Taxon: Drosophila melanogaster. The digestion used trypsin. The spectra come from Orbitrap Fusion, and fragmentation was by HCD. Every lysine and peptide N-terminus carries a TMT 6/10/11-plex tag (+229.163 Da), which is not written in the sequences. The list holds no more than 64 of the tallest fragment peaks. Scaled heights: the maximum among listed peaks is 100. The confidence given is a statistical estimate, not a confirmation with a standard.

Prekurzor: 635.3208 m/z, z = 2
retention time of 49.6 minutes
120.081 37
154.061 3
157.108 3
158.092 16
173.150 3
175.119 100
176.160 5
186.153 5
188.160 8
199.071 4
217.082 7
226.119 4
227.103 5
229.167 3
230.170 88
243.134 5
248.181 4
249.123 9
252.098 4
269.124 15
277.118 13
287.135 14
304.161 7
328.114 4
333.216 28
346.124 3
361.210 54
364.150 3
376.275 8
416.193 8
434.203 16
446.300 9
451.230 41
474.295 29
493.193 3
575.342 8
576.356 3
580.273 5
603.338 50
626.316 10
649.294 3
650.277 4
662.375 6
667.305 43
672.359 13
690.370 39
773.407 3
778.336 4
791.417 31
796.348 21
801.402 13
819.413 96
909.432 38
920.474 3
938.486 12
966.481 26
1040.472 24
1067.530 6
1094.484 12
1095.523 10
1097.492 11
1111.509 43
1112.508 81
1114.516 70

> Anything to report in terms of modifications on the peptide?
None to report.

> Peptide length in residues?
Peptide length = 8 residues.

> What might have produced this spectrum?
MIESEFER 0.99

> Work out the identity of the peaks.
- 175.119: y1
- 304.161: y2
- 451.230: y3
- 580.273: y4
- 667.305: y5
- 796.348: y6
- 909.432: y7
- 361.210: b1
- 474.295: b2
- 603.338: b3
- 690.370: b4
- 819.413: b5
- 966.481: b6
- 1095.523: b7
- 157.108: y1-H2O
- 158.092: y1-NH3
- 287.135: y2-NH3
- 434.203: y3-NH3
- 649.294: y5-H2O
- 650.277: y5-NH3
- 778.336: y6-H2O
- 672.359: b4-H2O
- 801.402: b5-H2O
- 333.216: a1
- 446.300: a2
- 575.342: a3
- 662.375: a4
- 791.417: a5
- 938.486: a6
- 1067.530: a7
- 626.316: precursor-H2O^2
- 199.071: internal ES-H2O
- 217.082: internal ES
- 243.134: internal IE
- 249.123: internal EF-CO
- 277.118: internal EF
- 328.114: internal ESE-H2O
- 346.124: internal ESE
- 364.150: internal SEF
- 493.193: internal ESEF
- 120.081: immonium F
- 230.170: intact tag

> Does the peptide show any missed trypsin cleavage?
No missed cleavages.

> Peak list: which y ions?
y1, y2, y3, y4, y5, y6 and y7.